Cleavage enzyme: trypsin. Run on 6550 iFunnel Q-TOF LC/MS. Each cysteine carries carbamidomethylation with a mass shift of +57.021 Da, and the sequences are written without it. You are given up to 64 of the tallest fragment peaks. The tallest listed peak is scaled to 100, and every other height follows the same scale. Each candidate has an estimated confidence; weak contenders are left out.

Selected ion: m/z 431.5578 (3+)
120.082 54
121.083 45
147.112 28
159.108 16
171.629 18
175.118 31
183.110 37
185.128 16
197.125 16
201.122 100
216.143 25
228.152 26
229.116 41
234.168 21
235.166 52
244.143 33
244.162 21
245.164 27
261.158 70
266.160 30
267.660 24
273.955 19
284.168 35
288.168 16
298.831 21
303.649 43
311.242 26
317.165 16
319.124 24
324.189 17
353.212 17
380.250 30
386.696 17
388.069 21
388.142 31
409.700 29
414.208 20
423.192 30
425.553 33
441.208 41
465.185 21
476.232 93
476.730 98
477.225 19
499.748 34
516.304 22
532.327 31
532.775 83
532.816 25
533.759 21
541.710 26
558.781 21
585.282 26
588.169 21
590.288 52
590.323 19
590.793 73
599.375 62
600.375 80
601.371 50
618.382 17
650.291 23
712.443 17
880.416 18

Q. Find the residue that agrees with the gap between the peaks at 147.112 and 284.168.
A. The residue matching the gap of 137.056 is histidine (H), residue mass 137.059.

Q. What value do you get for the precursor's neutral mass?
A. It is 1291.652 Da, since (m/z − 1.00728) × 3 gives that value.

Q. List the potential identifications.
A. LDIACWIHHK
Reliability: high, 99%
Close rivals: n/a

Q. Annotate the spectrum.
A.
m/z 201.122: a2
m/z 476.730: y7^2+i
m/z 476.232: y7^2
m/z 532.775: y8^2
m/z 590.793: y9^2+i
m/z 590.288: y9^2
m/z 229.116: b2
m/z 284.168: y2
m/z 425.553: precursor-H2O^3
m/z 266.160: y2-H2O
m/z 147.112: y1
m/z 267.660: y4^2
m/z 516.304: y4-H2O
m/z 880.416: y6
m/z 324.189: b3-H2O

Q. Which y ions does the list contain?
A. y1, y2, y4, y6, y7, y8 and y9.

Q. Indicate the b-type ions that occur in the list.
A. b2.